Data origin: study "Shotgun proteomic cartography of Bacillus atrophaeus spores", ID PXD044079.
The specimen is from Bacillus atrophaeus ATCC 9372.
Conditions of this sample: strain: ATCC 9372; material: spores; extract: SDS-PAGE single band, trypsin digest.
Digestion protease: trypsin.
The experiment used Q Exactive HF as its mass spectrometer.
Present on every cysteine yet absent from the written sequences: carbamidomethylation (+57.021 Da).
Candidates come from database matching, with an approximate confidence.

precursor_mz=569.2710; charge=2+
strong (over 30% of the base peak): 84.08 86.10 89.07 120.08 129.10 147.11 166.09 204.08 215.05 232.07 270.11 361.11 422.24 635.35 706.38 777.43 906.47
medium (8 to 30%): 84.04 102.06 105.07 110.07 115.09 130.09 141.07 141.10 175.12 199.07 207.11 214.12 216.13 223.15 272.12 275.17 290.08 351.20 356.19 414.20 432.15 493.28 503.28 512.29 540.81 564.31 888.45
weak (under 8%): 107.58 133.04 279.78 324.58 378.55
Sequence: ACEAAAAAFGAK
Probability: 0.99
Modified residues: only the fixed ones
Elemental formula: C48H76N14O16S
Calculated mass: 1136.5284 Da
Precursor mass error: -0.9 ppm
Cleavages seen: 9 of 11
Source protein: Amidohydrolase amhX (BATR1942_20150, A0ABM5M4H0)
Residues: 260-271
Protein's organism: Bacillus atrophaeus
Observed mass: 1136.527 Da
Residues the ladder does not order: A1-C2, G10-A11
Peak assignments:
immonium E-H2O	84.04
immonium K-NH3	84.08
immonium E	102.06
immonium F	120.08
y1-H2O	129.10
y1-NH3	130.09
immonium C(cam)	133.04
y1	147.11
a2	204.08
internal AAA	214.12
b2	232.07
internal EAA	272.12
y3	275.17
internal CE	290.08
b3	361.11
y4	422.24
b4	432.15
y5	493.28
y6	564.31
y7	635.35
y8	706.38
y9	777.43
y10-H2O	888.45
y10	906.47